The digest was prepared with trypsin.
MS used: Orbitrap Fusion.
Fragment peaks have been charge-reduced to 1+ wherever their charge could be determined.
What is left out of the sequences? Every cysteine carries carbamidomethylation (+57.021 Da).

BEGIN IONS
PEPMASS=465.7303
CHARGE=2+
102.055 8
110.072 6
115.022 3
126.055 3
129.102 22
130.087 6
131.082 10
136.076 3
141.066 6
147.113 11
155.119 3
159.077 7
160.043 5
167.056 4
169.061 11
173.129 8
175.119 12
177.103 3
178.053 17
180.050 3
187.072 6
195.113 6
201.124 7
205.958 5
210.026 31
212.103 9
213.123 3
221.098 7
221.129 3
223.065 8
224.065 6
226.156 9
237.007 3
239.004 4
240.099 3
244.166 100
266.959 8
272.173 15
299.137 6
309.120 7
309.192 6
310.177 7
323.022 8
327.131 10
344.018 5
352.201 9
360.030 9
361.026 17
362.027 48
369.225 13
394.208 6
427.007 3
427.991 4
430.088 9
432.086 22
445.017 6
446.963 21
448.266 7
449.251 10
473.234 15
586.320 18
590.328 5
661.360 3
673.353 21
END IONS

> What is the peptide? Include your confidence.
EGASLNDPK (prob. 99%)

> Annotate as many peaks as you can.
a1 102.055
y1-H2O 129.102
y1-NH3 130.087
y1 147.113
a2 159.077
b2-H2O 169.061
b2 187.072
y2-H2O 226.156
b3-H2O 240.099
y2 244.166
b4-H2O 327.131
y4 473.234
y5 586.320
y6 673.353

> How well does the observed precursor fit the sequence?
We calculate m/z 465.7300, so the error is +0.7 ppm.

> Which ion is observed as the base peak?
m/z: 244.166 | Ion: y2 | Description: the last 2 residues (PK), charge 1+

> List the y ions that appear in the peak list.
y1, y2, y4, y5 and y6.